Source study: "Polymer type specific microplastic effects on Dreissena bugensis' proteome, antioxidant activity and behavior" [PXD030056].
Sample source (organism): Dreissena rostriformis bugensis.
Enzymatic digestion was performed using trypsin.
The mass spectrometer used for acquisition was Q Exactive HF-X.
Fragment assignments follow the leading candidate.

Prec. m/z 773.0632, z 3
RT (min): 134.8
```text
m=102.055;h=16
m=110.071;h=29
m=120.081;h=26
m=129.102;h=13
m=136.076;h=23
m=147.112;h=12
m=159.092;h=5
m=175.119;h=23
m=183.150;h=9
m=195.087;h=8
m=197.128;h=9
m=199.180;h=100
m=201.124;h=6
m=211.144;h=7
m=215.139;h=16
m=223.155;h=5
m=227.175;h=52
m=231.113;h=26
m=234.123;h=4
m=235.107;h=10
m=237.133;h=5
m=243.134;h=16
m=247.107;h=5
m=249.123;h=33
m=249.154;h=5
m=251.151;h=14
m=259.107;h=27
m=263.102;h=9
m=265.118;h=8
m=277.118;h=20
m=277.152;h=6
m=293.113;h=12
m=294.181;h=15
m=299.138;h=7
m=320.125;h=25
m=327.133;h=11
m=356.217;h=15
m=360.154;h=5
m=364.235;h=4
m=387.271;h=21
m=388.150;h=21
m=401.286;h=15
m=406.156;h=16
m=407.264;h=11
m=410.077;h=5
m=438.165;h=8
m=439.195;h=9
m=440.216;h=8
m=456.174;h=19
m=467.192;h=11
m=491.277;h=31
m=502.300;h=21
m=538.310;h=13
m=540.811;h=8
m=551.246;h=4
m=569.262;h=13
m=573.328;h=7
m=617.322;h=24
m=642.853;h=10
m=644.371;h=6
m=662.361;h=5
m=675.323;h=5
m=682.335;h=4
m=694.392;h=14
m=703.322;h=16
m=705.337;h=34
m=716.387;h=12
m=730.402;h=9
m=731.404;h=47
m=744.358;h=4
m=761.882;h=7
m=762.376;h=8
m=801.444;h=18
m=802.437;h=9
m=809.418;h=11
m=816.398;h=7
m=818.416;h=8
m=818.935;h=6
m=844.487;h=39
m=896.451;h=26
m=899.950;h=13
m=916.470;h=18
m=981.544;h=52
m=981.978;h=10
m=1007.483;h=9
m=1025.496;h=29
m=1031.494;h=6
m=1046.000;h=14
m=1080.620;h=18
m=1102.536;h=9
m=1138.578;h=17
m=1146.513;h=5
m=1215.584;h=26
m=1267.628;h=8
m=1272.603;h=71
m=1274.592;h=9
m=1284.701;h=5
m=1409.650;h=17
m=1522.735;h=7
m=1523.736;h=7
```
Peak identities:
199.180  a2
1272.603  y12
227.175  b2
705.337  y13++
110.071  immonium H
1215.584  y11
617.322  y5
175.119  y1
136.076  immonium Y
502.300  y4
387.271  y3
456.174  internal EYY
801.444  y7
916.470  y8
1409.650  y13
102.055  immonium E
356.217  b3
1046.000  y18++
569.262  internal LEYY
899.950  y16++
809.418  y15-H2O++
730.402  y6
1102.536  y19++
818.416  y15++
440.216  internal YYI
438.165  internal EYY-H2O
1523.736  y14 M+1
761.882  y14++
1522.735  y14
1031.494  y9
551.246  y10-NH3++
364.235  internal ILH
682.335  b5
Putative IDs:
1. LLEYYILHGPSDDAIDDVIR - secure
Modified residues: none
Formula: C105H161N25O34
Monoisotopic mass: 2316.1638 Da
Error: +1.7 ppm
Share of listed intensity explained: 42%
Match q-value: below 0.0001
From protein: Uncharacterized protein (DPMN_150433, A0A9D4FGF9)
Probable co-eluting peptide: DFGFVHLSAGDLLR (2+), giving b2 263.102, b3 320.125, y3 401.286, b4 467.192, y6 644.371, b6 703.322, y7 731.404, b7 816.398, y8 844.487, y9 981.544, b11 1146.513, y12 1284.701